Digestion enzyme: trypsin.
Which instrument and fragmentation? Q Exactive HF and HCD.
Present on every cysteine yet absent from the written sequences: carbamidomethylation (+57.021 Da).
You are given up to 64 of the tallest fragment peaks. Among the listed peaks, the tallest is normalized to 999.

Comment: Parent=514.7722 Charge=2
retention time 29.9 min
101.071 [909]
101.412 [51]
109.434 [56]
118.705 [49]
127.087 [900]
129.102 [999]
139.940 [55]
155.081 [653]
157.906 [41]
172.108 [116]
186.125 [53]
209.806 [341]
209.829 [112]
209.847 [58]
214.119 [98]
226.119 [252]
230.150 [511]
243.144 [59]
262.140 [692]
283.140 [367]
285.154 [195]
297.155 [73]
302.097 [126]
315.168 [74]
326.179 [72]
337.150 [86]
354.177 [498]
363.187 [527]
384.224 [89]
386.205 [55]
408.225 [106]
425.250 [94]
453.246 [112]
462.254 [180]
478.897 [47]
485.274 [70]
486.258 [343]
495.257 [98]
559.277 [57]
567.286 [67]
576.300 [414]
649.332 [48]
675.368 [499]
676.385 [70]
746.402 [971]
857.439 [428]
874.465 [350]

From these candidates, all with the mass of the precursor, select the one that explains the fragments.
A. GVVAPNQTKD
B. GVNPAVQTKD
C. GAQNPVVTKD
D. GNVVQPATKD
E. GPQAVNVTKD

E = GPQAVNVTKD. Ion types: b and y; matched: 3 for A, 3 for B, 5 for C, 3 for D and 13 for E.

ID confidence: 99%
Peak annotations:
101.071 imm. Q
127.087 a2
155.081 b2
186.125 int. VN-CO
214.119 int. VN
226.119 int. PQ
230.150 int. TK
262.140 y2
283.140 b3
285.154 int. AVN
297.155 int. PQA
315.168 int. NVT
326.179 a4
337.150 b4-NH3
354.177 b4
363.187 y3
384.224 int. AVNV
425.250 a5
453.246 b5
462.254 y4
486.258 y9++
559.277 y5-NH3
567.286 b6
576.300 y5
649.332 b7-NH3
675.368 y6
746.402 y7
857.439 y8-NH3
874.465 y8